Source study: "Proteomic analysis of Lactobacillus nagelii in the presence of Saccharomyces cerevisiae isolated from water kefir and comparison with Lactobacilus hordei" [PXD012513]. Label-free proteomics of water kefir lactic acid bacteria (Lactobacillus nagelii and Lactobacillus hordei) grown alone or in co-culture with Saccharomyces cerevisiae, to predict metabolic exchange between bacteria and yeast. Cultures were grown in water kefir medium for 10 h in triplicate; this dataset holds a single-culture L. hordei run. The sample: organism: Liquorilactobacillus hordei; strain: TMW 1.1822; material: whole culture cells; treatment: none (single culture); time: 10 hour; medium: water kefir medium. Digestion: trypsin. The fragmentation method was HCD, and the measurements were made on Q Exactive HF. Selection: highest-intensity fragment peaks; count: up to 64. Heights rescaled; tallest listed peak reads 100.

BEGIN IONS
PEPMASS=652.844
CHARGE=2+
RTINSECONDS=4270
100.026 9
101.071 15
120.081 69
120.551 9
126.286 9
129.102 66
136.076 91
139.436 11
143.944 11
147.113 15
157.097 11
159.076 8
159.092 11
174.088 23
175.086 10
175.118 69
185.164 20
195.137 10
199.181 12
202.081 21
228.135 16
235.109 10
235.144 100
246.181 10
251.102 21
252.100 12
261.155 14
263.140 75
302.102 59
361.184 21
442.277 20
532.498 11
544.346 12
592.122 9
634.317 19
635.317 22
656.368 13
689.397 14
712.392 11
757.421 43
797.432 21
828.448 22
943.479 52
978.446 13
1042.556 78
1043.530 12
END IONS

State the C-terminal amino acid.
R = arginine.

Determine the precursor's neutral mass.
By the relation M = (m/z − 1.00728) × 2, M is 1303.673 Da.

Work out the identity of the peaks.
136.076 [imm(Y)], 175.118 [y1], 235.144 [a2], 263.140 [b2], 442.277 [y4], 656.368 [y6], 757.421 [y7], 828.448 [y8], 943.479 [y9], 1042.556 [y10]

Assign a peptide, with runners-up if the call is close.
YVVDATDVPLGR
Match confidence: 99%

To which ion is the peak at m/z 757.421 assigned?
m/z 757.421: y7, the last 7 residues (TDVPLGR), charge 1+.

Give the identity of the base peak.
At m/z 235.144: a2, corresponding to the first 2 residues (YV), charge 1+, minus CO.